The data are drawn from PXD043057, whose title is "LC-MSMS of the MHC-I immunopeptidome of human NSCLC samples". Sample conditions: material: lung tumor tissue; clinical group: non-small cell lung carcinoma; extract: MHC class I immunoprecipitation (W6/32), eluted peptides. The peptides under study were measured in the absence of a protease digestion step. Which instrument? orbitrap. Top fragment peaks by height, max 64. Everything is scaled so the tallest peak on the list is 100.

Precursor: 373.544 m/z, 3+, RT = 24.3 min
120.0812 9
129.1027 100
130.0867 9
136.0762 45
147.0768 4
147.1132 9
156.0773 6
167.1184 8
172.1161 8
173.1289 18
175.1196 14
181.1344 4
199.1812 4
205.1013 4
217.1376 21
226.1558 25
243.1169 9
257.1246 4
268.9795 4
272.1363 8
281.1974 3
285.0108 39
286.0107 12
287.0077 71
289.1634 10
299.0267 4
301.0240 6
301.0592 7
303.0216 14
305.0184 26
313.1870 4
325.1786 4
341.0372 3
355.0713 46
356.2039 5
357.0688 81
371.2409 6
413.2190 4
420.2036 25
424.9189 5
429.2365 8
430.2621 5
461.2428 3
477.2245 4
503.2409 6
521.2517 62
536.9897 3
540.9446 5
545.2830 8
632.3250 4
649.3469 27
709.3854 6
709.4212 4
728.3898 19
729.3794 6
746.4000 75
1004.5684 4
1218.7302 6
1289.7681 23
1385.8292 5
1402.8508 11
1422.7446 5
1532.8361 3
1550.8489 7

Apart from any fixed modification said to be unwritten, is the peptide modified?
No modification to report.

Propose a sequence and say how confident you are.
- KMLPKTMNR: 99%

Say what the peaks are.
y1+ at 175.1196; b2-NH3+ at 243.1169; y2-NH3+ at 272.1363; y2+ at 289.1634; y5++ at 325.1786; b3-NH3+ at 356.2039; y3+ at 420.2036; y4-H2O+ at 503.2409; y4+ at 521.2517; y5-NH3+ at 632.3250; y5+ at 649.3469; y6-H2O+ at 728.3898; y6-NH3+ at 729.3794; y6+ at 746.4000